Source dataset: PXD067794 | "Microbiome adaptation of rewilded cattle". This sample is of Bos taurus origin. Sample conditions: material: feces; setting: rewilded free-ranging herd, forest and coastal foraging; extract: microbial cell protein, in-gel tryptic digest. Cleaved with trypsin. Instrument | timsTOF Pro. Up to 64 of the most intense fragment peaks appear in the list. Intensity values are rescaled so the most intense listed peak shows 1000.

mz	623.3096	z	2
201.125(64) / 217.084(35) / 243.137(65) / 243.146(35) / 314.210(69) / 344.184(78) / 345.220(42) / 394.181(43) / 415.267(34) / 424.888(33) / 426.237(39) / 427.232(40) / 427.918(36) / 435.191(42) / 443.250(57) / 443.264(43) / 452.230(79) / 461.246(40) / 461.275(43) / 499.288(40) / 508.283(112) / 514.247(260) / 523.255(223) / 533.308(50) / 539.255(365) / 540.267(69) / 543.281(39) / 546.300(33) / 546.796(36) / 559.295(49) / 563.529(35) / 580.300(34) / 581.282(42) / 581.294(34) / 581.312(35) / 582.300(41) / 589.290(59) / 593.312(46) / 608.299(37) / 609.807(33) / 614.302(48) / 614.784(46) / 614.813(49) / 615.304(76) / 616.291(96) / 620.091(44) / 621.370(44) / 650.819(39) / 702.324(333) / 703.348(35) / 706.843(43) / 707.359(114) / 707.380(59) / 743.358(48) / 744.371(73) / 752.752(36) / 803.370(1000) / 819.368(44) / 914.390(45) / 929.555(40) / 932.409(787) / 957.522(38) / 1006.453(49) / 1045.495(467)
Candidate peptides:
  SILETYSYNR - very strong
PTMs: none; Monoisotopic mass: 1244.6037 Da; Error: +0.7 ppm; Bond coverage: 6 of 9; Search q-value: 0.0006; Source protein: Carboxypeptidase O (CPO, Q0II73); Residues: 41-50; Protein's organism: Bos taurus; Peptide ends: one end was not made by the enzyme; Residues the ladder does not order: S1-I2, Y8-R10
Assignments: 201.125: b2, 314.210: b3, 344.184: internal LET, 435.191: y3-NH3, 443.250: b4, 452.230: y3, 514.247: y8-H2O^2+, 523.255: y8^2+, 539.255: y4, 614.302: precursor-H2O^2+, 614.784: precursor-NH3^2+, 702.324: y5, 707.359: b6, 803.370: y6, 914.390: y7-H2O, 932.409: y7, 1045.495: y8